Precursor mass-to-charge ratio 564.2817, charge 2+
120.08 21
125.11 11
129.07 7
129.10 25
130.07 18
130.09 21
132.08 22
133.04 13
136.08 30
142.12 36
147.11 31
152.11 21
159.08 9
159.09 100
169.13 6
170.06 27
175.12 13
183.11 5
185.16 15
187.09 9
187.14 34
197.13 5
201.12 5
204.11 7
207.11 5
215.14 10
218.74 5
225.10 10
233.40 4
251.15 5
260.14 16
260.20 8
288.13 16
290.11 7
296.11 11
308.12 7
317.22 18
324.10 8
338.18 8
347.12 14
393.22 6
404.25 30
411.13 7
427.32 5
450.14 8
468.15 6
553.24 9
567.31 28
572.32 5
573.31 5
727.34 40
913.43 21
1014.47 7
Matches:
1) LTWC[+57.0215]YSGIK (confidence 0.99)
Mods: carbamidomethylation on C4
Formula: C52H78N12O14S
Calculated monoisotopic mass: 1126.5481 Da
Precursor mass error: +0.6 ppm
Share of listed intensity explained: 62%
Backbone bonds with an ion: 8 of 8
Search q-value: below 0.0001
Protein match: O antigen biosynthesis protein (PMI3193, B4F149)
Order not fixed by the main ion series: none
Assignments:
ion	m/z
y1-H2O	129.10
y1-NH3	130.09
immonium C(cam)	133.04
immonium Y	136.08
y1	147.11
immonium W	159.09
a2	187.14
b2-H2O	197.13
b2	215.14
int TW-CO	260.14
y2	260.20
int TW	288.13
int YSG-H2O	290.11
int C[+57.0215]Y-CO	296.11
int YSG	308.12
y3	317.22
int C[+57.0215]Y	324.10
int WC[+57.0215]	347.12
y4	404.25
int C[+57.0215]YS	411.13
int C[+57.0215]YSG	468.15
y5	567.31
y6	727.34
y7	913.43
y8	1014.47

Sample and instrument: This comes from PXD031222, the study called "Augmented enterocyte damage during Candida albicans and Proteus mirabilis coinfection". Organisms in this study: Candida albicans and Proteus mirabilis HI4320. Sample details: strain: HI4320; medium: KBM cell culture medium; treatment: none (unconditioned medium); time: 5 h. Peptides were produced with trypsin as the protease. The spectra were recorded on Q Exactive HF.